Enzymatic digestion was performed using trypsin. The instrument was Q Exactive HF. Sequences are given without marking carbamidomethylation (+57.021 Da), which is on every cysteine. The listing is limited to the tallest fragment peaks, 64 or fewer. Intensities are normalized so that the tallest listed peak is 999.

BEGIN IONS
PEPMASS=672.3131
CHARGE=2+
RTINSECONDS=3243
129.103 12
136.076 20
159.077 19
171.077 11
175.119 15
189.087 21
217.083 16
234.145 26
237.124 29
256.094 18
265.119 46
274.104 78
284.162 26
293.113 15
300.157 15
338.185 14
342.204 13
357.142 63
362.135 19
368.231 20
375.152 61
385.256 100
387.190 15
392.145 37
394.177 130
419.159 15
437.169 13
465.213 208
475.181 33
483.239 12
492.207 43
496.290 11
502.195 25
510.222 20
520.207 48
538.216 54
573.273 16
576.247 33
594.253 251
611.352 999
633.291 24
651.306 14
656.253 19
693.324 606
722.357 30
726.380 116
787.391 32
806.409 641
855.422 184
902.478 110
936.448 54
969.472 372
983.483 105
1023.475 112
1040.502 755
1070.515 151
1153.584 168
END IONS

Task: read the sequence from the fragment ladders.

A precursor at m/z 672.3131 with charge 2+ means a neutral mass of 1342.612 Da.

y series, C-terminal residue first, counted from water plus a proton (19.018):
y2 234.145: +215.127 = possibly K + S
y3 394.177: +160.032 = C(+57.02)
y4 465.213: +71.036 = A
y5 594.253: +129.040 = E
y6 693.324: +99.071 = V
y7 806.409: +113.085 = L/I
y8 969.472: +163.063 = Y
y9 1070.515: +101.043 = T
Final y -> MH+: 273.10 = possibly C(+57.02) + L/I, or S + W

b ladder from the N-terminus, baseline proton = 1.007:
b2 159.077: +158.070 = possibly A + S, or G + T
b3 274.104: +115.027 = D
b4 375.152: +101.048 = T
b5 538.216: +163.064 = Y

Together the steps give <gap 158.070>DTYLVEAC<gap 215.127>, with each open stretch written as its mass. I and L are not distinguished.

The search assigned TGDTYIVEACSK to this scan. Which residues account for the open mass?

158.070: TG, 158.069 by calculation
215.127: SK, 215.127 by calculation
Its calculated mass is 1342.607 Da, and the precursor gives 1342.612.

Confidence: 99%
Assignments: 806.409 -> y7, 693.324 -> y6, 969.472 -> y8, 594.253 -> y5, 465.213 -> y4, 1070.515 -> y9, 394.177 -> y3, 274.104 -> b3, 357.142 -> b4-H2O, 375.152 -> b4, 538.216 -> b5, 520.207 -> b5-H2O, 265.119 -> int(TY), 576.247 -> y5-H2O, 237.124 -> int(TY-CO), 234.145 -> y2, 633.291 -> b6-H2O, 189.087 -> int(DT-CO), 136.076 -> imm Y, 510.222 -> a5, 159.077 -> b2, 256.094 -> b3-H2O, 217.083 -> int(DT), 300.157 -> int(VEA), 342.204 -> int(IVE), 437.169 -> int(GDTY), 129.103 -> y1-H2O